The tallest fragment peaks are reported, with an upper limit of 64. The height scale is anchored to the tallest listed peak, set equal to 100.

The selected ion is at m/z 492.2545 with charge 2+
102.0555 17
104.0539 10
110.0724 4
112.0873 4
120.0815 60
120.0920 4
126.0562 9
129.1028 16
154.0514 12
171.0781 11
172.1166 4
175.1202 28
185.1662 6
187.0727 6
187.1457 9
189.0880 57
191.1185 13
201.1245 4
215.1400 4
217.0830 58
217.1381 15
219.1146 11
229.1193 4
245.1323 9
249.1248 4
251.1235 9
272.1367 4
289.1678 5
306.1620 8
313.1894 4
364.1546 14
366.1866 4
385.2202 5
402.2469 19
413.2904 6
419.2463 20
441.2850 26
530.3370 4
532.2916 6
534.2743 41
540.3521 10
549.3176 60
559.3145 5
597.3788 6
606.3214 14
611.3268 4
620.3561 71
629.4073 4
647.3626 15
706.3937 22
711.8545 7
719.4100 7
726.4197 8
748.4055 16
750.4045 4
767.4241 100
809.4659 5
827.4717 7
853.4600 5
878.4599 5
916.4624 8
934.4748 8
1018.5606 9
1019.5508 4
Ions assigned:
y1: 175.1202
y3: 402.2469
y4: 549.3176
y5: 620.3561
y6: 767.4241
b2: 217.0830
b3: 364.1546
y2-NH3: 272.1367
y3-NH3: 385.2202
y4-NH3: 532.2916
y6-NH3: 750.4045
y7-H2O: 878.4599
a2: 189.0880
int(FA-CO): 191.1185
int(FA): 219.1146
int(FAF): 366.1866
imm(E): 102.0555
imm(R-NH3): 112.0873
imm(F): 120.0815
Matches: {"SEFAFLNR": 0.99}
PTMs: none
Formula: C45H66N12O13
Theoretical neutral mass: 982.4872 Da
Backbone bonds with an ion: 5 of 7
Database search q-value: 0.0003
Protein: Beta-galactosidase/beta-glucuronidase (DEACI_0217, A0A8S0Y4G2)
Position in protein: 73-80
Probably co-isolated: KAGAIVGETLDLMR, 3+, precursor 491.94. Ions: y2 306.1620, y3 419.2463, b5 441.2850, y4 534.2743, b6 540.3521, b7 597.3788, y5 647.3626, b8 726.4197, y6 748.4055, b9 827.4717, y8 934.4748

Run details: This one is from Acididesulfobacillus acetoxydans. Experimental condition: strain: DSM 29876; material: cells; medium: anoxic basal medium with glycerol and yeast extract; time: mid-exponential phase; treatment: nitrate as electron acceptor (20 mM nitrate). Proteolysis: trypsin. Data were collected with HCD fragmentation on Orbitrap Exploris 480.